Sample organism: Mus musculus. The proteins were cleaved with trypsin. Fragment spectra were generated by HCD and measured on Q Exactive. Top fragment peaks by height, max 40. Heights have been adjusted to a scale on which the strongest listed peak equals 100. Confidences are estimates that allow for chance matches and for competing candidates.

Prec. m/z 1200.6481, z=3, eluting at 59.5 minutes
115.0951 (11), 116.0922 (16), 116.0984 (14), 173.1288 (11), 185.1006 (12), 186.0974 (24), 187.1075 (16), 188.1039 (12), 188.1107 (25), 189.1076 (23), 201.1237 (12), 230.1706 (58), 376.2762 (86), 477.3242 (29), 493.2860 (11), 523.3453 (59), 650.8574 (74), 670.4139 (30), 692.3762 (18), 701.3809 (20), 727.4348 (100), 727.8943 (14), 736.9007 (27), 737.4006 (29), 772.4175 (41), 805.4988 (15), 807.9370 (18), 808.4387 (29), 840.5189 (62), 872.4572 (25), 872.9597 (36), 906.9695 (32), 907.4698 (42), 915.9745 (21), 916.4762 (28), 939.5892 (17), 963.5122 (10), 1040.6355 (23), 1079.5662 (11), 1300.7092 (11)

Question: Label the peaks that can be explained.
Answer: 173.1288 -> LS-CO internal | 201.1237 -> LS internal | 230.1706 -> cleaved tag | 376.2762 -> y1+ | 493.2860 -> b8++ | 523.3453 -> y2+ | 650.8574 -> b11++ | 670.4139 -> y3+ | 692.3762 -> b12-H2O++ | 701.3809 -> b12++ | 727.4348 -> y4+ | 727.8943 -> b13-H2O++ | 736.9007 -> b13++ | 737.4006 -> b13++ isotope | 772.4175 -> b14++ | 807.9370 -> b15++ | 808.4387 -> b15++ isotope | 840.5189 -> y5+ | 872.4572 -> b16++ | 872.9597 -> b16++ isotope | 906.9695 -> b17-H2O++ | 907.4698 -> b17-NH3++ | 915.9745 -> b17++ | 916.4762 -> b17++ isotope | 939.5892 -> y6+ | 963.5122 -> b18-H2O++ | 1040.6355 -> y7+ | 1079.5662 -> b20++ | 1300.7092 -> b11+

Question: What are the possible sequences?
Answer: [TMT6plex]-RTGPAATTLSDTAAAESLVDSSEVTVIGFFK[TMT6plex]
Confidence: confident, 99%
Alternatives: none

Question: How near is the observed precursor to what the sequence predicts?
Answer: That is an error of +2.5 ppm, since the calculated m/z is 1200.6451.

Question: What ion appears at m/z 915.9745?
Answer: m/z 915.9745 is due to b17++, that is, the first 17 residues (RTGPAATTLSDTAAAES), charge 2+.

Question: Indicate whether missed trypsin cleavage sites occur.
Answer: 1 missed, following R1.